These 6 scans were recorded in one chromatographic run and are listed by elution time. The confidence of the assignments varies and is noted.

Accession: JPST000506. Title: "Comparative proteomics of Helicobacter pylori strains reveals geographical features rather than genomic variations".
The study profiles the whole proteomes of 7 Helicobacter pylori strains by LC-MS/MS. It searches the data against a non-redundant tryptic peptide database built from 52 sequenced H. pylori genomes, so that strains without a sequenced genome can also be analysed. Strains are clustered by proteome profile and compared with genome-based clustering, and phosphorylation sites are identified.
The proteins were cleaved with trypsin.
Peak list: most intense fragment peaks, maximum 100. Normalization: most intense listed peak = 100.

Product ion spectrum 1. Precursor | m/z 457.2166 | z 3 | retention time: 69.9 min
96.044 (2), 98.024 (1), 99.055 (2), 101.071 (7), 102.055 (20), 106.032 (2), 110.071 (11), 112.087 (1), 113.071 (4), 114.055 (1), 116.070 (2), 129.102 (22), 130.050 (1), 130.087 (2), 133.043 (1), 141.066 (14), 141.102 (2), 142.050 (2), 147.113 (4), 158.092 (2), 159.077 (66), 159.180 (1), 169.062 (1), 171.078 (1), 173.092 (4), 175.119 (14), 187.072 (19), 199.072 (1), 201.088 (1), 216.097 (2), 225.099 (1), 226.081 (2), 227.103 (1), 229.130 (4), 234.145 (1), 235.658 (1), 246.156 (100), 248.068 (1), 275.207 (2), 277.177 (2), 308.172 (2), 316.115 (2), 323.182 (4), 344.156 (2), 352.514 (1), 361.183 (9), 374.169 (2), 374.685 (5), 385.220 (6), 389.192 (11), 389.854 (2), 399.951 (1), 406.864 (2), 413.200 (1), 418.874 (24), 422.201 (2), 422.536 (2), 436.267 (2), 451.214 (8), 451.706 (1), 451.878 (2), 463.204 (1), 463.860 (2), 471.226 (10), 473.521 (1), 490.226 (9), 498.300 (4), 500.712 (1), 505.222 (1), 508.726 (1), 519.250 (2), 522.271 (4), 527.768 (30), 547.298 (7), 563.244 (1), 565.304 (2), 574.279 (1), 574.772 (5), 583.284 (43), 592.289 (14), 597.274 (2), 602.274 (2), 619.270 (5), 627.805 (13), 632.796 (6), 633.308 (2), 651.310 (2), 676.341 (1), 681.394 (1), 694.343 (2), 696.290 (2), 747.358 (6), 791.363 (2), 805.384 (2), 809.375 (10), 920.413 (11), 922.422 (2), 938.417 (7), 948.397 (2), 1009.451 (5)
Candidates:
#1 DAELH[Carbamidomethyl]KEEDAR	75%
#2 other	25%
Fragment matches: y1 at 175.119, y2 at 246.156, y3 at 361.183, y4 at 490.226, y5 at 619.270, y6 at 747.358, y7^2 at 471.226, y8^2 at 527.768, y9^2 at 592.289, y10^2 at 627.805, y10^3 at 418.874, b2 at 187.072, b3 at 316.115, b8 at 1009.451, y1-NH3 at 158.092, y2-NH3 at 229.130, y3-NH3 at 344.156, y8-NH3^2 at 519.250, y9-H2O^2 at 583.284, b2-H2O at 169.062, a2 at 159.077, p-H2O^3 at 451.214, AE-CO internal at 173.092, AE internal at 201.088, LH[Carbamidomethyl] internal at 308.172, H[Carbamidomethyl]K internal at 323.182, LH[Carbamidomethyl]K internal at 436.267, immonium E at 102.055, immonium H at 110.071, immonium R-NH3 at 112.087

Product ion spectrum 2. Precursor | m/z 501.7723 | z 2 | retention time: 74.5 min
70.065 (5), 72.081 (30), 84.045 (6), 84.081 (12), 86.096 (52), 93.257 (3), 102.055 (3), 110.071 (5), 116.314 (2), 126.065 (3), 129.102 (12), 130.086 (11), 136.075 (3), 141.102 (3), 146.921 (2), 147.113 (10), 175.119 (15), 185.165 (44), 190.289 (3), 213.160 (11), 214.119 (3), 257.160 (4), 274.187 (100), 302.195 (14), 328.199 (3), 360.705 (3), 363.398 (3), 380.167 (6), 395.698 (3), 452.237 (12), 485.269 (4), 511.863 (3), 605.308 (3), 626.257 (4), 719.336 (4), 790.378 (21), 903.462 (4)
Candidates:
#1 VIANH[Carbamidomethyl]YTK	70%
#2 other	30%
Fragment matches: y1 at 147.113, y4 at 605.308, y5 at 719.336, y6 at 790.378, y6^2 at 395.698, y7 at 903.462, y7^2 at 452.237, b2 at 213.160, y1-H2O at 129.102, y1-NH3 at 130.086, a2 at 185.165, ANH[Carbamidomethyl] internal at 380.167, immonium V at 72.081, immonium K-NH3 at 84.081, immonium L/I at 86.096, immonium H at 110.071, immonium Y at 136.075

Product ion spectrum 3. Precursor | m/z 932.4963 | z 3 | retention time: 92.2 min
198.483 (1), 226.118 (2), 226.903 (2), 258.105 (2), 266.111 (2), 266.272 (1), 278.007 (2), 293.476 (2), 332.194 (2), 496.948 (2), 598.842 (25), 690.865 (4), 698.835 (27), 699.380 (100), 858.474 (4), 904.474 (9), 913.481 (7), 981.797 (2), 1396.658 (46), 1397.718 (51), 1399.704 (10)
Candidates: unassigned

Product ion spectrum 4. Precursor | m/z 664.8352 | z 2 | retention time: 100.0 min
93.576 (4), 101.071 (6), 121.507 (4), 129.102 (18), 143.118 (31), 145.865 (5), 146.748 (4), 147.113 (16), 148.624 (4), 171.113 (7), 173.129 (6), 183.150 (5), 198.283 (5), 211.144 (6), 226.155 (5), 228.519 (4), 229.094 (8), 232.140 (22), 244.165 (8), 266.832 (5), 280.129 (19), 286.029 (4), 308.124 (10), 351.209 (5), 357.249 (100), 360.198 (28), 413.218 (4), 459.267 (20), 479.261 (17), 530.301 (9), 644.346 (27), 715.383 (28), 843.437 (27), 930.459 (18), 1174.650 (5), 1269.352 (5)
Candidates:
#1 GINSNQANAVQGR	99%
PTMs: none
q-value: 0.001
Stretches of unproven order: G1-I2, N3-N5, G12-R13
Fragment matches: y2 at 232.140, y3 at 360.198, y4 at 459.267, y5 at 530.301, y6 at 644.346, y7 at 715.383, y8 at 843.437, b2 at 171.113, a2 at 143.118, immonium Q at 101.071

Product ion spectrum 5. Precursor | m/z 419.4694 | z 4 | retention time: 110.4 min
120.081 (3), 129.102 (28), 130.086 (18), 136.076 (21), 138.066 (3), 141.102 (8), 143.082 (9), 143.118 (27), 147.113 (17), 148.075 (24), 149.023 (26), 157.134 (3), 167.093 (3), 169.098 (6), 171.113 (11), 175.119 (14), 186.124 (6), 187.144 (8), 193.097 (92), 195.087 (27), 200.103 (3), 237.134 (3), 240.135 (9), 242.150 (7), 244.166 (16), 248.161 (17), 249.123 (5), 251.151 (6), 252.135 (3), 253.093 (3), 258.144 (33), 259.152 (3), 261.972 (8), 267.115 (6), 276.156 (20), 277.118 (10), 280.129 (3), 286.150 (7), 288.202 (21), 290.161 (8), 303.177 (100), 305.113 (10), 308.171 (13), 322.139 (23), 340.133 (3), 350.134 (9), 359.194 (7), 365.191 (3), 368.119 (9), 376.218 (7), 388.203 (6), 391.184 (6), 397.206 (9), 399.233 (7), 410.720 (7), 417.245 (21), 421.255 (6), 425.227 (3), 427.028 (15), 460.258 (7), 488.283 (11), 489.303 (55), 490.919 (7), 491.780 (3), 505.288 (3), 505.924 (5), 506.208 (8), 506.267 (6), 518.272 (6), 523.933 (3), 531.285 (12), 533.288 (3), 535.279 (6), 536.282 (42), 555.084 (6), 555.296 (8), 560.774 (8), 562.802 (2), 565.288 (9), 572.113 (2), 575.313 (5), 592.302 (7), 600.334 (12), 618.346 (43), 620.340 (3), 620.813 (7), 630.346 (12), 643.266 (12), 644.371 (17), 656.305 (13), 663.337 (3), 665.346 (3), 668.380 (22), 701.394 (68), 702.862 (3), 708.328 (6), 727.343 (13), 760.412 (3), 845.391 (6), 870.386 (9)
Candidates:
#1 AAQK[Carbamidomethyl]VHLNLHDDEK	15%
#2 AAQKVH[Carbamidomethyl]LNLHDDEK	15%
#3 [Carbamidomethyl]-AAQKVHLNLHDDEK	10%
#4 other	60%
Same sequence; the site is what is uncertain.
Fragment matches under the best match: y1 at 147.113, y2 at 276.156, y3 at 391.184, y4 at 506.208, y5 at 643.266, y5^2 at 322.139, y7 at 870.386, y9^2 at 560.774, y11^2 at 702.862, y13^3 at 535.279, b2 at 143.082, b8^2 at 460.258, y1-H2O at 129.102, y1-NH3 at 130.086, y2-H2O at 258.144

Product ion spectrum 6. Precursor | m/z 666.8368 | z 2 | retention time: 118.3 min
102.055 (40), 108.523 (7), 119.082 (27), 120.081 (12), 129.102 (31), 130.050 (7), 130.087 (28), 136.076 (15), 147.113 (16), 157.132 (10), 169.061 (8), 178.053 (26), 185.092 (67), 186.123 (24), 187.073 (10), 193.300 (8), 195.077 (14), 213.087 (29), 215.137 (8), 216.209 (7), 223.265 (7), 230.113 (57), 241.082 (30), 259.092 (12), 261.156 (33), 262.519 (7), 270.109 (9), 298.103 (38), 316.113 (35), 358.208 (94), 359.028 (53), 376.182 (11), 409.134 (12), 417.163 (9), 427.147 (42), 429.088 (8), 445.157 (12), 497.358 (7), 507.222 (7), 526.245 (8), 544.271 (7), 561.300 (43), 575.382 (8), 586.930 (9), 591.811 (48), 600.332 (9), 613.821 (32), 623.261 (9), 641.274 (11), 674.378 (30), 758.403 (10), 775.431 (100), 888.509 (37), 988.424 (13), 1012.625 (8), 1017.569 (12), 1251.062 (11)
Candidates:
#1 EGEEITIK[Carbamidomethyl]DNK	70%
#2 other	30%
Fragment matches: y1 at 147.113, y2 at 261.156, y3 at 376.182, y4 at 561.300, y5 at 674.378, y6 at 775.431, y7 at 888.509, y8 at 1017.569, b2 at 187.073, b3 at 316.113, b4 at 445.157, y1-H2O at 129.102, y1-NH3 at 130.087, y4-NH3 at 544.271, y6-NH3 at 758.403, b2-H2O at 169.061, b3-H2O at 298.103, b4-H2O at 427.147, b6-H2O at 641.274, a1 at 102.055, a4 at 417.163, IT internal at 215.137, EE-H2O internal at 241.082, EE internal at 259.092